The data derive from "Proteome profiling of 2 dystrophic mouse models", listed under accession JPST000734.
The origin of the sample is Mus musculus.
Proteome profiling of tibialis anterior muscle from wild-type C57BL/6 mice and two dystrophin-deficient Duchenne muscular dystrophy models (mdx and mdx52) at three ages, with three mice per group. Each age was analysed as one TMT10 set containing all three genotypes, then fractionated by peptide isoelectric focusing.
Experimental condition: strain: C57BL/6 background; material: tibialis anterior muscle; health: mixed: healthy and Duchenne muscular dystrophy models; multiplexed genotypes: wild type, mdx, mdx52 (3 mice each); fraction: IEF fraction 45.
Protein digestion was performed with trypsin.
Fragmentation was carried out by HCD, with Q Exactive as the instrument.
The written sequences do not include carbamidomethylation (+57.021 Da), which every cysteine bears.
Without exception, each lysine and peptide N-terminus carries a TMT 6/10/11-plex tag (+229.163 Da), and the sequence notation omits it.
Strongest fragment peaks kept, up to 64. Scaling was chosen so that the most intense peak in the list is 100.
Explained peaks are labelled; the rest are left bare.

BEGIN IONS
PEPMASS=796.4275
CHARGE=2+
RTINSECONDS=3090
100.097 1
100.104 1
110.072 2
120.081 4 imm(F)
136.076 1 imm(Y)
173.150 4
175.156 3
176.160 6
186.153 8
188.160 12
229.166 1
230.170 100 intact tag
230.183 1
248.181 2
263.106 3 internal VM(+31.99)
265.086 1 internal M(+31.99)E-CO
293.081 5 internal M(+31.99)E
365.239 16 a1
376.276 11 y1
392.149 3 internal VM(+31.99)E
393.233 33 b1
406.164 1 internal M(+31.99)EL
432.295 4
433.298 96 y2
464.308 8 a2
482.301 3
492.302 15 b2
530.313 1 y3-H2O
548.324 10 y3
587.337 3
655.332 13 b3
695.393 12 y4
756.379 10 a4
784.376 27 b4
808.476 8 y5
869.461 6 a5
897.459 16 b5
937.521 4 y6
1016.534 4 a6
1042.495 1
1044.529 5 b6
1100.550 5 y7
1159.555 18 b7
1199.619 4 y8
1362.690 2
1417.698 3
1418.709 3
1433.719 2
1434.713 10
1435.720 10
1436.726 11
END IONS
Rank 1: YVM(+31.99)ELFDGK
Conf.: 90%
Modifications: dioxidation on M3; Molecular formula: C67[13C]8H116N12[15N]2O21S; Calculated mass: 1590.8369 Da; Bond coverage: 8 of 8; Taxon: Mus musculus; Observed mass: 1590.840 Da; Residues whose order the peaks leave open: none